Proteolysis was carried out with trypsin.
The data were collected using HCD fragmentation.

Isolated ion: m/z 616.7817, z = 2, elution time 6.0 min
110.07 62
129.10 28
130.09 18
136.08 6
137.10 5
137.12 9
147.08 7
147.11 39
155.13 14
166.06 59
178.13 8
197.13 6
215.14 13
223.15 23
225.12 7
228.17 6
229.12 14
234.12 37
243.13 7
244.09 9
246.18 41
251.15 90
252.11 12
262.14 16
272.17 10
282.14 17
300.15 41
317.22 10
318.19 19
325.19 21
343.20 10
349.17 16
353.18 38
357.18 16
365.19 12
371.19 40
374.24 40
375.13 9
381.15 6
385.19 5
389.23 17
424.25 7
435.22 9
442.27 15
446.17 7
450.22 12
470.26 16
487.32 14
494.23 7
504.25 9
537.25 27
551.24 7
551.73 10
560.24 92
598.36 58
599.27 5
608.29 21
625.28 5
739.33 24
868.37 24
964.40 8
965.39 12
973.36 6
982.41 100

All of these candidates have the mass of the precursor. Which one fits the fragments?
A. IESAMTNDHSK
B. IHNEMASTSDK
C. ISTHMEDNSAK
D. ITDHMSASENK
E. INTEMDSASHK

(B)
Counting the matched b and y ions gives 3 for A, 14 for B, 2 for C, 3 for D and 2 for E.

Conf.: 0.99
Ions assigned: 982.41 y9 | 560.24 y10(2+) | 251.15 b2 | 110.07 immonium H | 147.11 y1 | 129.10 y1-18 | 537.25 y5 | 739.33 y7 | 868.37 y8 | 223.15 a2 | 608.29 y6 | 130.09 y1-17 | 262.14 y2 | 349.17 y3 | 450.22 y4 | 365.19 b3 | 252.11 internal HN | 965.39 y9-17 | 551.73 y10-17(2+) | 375.13 internal NEM | 244.09 internal NE | 964.40 y9-18 | 494.23 b4 | 551.24 y10-18(2+) | 446.17 internal NEMA | 381.15 internal HNE | 625.28 b5